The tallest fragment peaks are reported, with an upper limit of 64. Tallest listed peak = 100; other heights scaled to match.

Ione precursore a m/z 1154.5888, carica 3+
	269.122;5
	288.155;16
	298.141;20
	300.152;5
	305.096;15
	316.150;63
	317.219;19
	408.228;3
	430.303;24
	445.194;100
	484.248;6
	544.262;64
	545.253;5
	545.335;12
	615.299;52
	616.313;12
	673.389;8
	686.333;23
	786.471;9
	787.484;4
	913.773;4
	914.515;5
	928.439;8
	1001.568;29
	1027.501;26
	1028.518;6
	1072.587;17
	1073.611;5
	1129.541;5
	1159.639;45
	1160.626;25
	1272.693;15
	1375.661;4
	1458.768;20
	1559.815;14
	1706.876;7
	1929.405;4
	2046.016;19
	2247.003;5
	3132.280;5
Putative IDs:
#1 [+27.9949]-STVEVAAQNVFNKPNGAFTGEISASQLQDLGIK: 0.90
PTMs: formylation on the N-terminus | Share of listed intensity explained: 84% | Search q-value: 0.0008 | Measured neutral mass: 3460.745 Da
Annotation:
317.219  y3
430.303  y4
545.335  y5
673.389  y6
786.471  y7
914.515  y8
1001.568  y9
1072.587  y10
1159.639  y11
1272.693  y12
1458.768  y14
1559.815  y15
1706.876  y16
2046.016  y20
316.150  b3
445.194  b4
544.262  b5
615.299  b6
686.333  b7
928.439  b9
1027.501  b10
298.141  b3-H2O
288.155  a3

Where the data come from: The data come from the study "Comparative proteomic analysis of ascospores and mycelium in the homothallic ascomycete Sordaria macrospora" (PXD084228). Species: Sordaria macrospora. Sample details: genotype: wild type; medium: SWG medium. Digestion was done with trypsin. Acquisition: HCD on Q Exactive HF.